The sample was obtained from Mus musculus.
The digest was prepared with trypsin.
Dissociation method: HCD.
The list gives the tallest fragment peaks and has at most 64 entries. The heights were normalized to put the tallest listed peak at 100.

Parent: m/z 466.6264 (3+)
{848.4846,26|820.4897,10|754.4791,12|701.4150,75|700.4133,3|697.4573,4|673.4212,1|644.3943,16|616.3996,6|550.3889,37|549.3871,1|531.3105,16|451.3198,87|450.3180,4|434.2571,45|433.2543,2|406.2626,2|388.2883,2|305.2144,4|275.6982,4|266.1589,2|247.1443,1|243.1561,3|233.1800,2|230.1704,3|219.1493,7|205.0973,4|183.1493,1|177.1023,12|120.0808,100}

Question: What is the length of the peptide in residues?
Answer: Length: 7 residues.

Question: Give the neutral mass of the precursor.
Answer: M = (m/z − 1.00728) × 3 = 1396.857 Da.

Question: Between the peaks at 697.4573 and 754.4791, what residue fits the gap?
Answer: That is a gap of 57.0218, so it matches glycine (G) (residue mass 57.0215).

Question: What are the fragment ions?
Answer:
120.08 imm(F)
451.32 y1
701.42 b4
434.26 b1
550.39 y2
848.48 b5
531.31 b2
644.39 b3
177.10 internal-GF-CO
754.48 y4
820.49 a5
219.15 internal-FV-CO
616.40 a3
697.46 y3
305.21 tag ion
275.70 y2++
205.10 internal-GF
406.26 a1
673.42 a4
247.14 internal-FV

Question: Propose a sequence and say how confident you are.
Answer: [TMTpro]-EPLGFVK[TMTpro] - secure

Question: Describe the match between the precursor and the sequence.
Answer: Calc. m/z 466.6265, error -0.1 ppm.